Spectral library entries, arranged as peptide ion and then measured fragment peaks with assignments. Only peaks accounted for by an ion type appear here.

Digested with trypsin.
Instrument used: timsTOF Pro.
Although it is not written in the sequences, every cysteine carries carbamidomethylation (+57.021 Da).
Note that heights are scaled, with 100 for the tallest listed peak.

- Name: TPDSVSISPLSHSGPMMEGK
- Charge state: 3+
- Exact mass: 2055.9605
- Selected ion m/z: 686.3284
Mz = 401.161 height = 16 ann = b4
Mz = 654.824 height = 5 ann = b13^2
Mz = 670.302 height = 6 ann = y13-H2O^2
Mz = 682.345 height = 9 ann = b7-H2O
Mz = 692.313 height = 3 ann = y6
Mz = 735.862 height = 4 ann = y14^2
Mz = 749.334 height = 3 ann = y7
Mz = 779.374 height = 20 ann = y15^2
Mz = 828.908 height = 5 ann = y16^2
Mz = 836.353 height = 7 ann = y8
Mz = 863.921 height = 4 ann = y17-NH3^2
Mz = 921.423 height = 5 ann = y18-NH3^2
Mz = 929.938 height = 6 ann = y18^2
Mz = 1060.456 height = 3 ann = y10
Mz = 1270.586 height = 17 ann = y12
Mz = 1743.845 height = 15 ann = y17
Mz = 1955.916 height = 52 ann = y19
Mz = 2056.961 height = 100 ann = p
$$$$
Confidence: 99%

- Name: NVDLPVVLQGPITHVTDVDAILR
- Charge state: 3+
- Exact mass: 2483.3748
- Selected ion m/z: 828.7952
Mz = 214.118 height = 2 ann = b2
Mz = 329.144 height = 10 ann = b3
Mz = 442.225 height = 6 ann = b4
Mz = 472.318 height = 1 ann = y4
Mz = 686.413 height = 3 ann = y6
Mz = 753.919 height = 5 ann = y14^2
Mz = 817.950 height = 1 ann = y15^2
Mz = 1078.625 height = 3 ann = y20^2
Mz = 1449.804 height = 4 ann = y13
Mz = 1617.863 height = 3 ann = y15-NH3
Mz = 1747.961 height = 12 ann = y16
Mz = 1847.042 height = 5 ann = y17
Mz = 1946.099 height = 4 ann = y18
Mz = 2026.143 height = 1 ann = y19-NH3
Mz = 2043.153 height = 100 ann = y19
Mz = 2271.264 height = 28 ann = y21
$$$$
Confidence: 99%